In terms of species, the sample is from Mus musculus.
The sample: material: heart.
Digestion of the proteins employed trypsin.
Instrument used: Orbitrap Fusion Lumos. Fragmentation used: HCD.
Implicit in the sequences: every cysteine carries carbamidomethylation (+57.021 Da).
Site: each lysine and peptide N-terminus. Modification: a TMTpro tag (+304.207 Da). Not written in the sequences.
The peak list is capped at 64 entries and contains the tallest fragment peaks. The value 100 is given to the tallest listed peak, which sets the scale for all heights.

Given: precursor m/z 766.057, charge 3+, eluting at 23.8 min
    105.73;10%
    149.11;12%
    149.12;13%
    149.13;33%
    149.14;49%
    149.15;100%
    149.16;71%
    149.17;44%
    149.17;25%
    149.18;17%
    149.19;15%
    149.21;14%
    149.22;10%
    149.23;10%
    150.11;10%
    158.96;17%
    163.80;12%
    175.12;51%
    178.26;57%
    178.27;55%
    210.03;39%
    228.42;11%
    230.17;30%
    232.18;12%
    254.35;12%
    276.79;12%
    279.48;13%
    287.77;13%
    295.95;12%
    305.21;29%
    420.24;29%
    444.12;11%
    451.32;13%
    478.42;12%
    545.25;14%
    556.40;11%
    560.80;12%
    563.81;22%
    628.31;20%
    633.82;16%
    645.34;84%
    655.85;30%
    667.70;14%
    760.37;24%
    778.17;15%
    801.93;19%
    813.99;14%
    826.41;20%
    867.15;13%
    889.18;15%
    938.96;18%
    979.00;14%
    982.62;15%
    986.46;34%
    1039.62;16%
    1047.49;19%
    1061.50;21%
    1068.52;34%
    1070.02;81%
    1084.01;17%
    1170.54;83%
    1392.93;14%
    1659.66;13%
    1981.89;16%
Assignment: DCNKPSPEDNIQDR
Confidence: near certain, 99%
PTMs: only the fixed ones | Share of listed intensity explained: 29% | Bond coverage: 7 of 13 | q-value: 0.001 | Species: Mus musculus
Fragment ions: y1 175.12, intact tag 305.21, b1 420.24, b4++ 563.81, y5-NH3 628.31, y5 645.34, b6++ 655.85, y6 760.37, y11++ 801.93, b9++ 826.41, y13++ 938.96, y8 986.46, y10 1170.54